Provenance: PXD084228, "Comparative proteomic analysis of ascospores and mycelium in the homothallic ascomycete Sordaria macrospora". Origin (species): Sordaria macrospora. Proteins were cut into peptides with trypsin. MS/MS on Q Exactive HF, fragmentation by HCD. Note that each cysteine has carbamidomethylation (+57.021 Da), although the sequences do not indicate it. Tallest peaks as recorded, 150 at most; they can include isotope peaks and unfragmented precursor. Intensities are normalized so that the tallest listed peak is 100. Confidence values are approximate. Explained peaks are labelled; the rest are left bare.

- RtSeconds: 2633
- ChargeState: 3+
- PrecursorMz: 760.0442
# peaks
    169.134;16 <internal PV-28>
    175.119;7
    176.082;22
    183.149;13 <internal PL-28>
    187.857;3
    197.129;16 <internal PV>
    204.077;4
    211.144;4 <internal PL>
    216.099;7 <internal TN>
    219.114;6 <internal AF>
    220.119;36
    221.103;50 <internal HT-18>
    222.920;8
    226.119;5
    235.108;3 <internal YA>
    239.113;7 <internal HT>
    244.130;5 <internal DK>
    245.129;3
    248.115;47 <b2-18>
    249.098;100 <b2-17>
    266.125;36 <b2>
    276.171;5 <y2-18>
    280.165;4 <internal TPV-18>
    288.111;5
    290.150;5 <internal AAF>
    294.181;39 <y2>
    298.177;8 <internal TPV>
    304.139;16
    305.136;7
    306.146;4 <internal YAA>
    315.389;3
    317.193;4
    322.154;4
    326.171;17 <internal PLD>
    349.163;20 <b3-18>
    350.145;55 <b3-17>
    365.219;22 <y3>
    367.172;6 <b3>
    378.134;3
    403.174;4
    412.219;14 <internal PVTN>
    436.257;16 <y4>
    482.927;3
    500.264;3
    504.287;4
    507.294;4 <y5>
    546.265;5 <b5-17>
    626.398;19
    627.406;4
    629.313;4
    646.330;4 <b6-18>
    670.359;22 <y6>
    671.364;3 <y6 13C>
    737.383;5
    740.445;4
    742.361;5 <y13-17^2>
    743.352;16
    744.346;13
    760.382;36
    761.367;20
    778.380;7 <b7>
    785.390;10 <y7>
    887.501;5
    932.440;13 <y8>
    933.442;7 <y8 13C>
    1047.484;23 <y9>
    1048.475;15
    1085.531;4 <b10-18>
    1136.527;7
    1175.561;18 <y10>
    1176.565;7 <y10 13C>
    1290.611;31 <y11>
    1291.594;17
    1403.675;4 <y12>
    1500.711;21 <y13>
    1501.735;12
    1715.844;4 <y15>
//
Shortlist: {"QHTPVTNPLDKDFDYAAAFK": "99%"}
Mods: none
Theoretical neutral mass: 2277.1066 Da
Precursor mass error: +1.8 ppm
Protein match: Catalase-peroxidase (katG, A0A8S8ZXI8)
Residues: 33-52
Observed mass: 2277.111 Da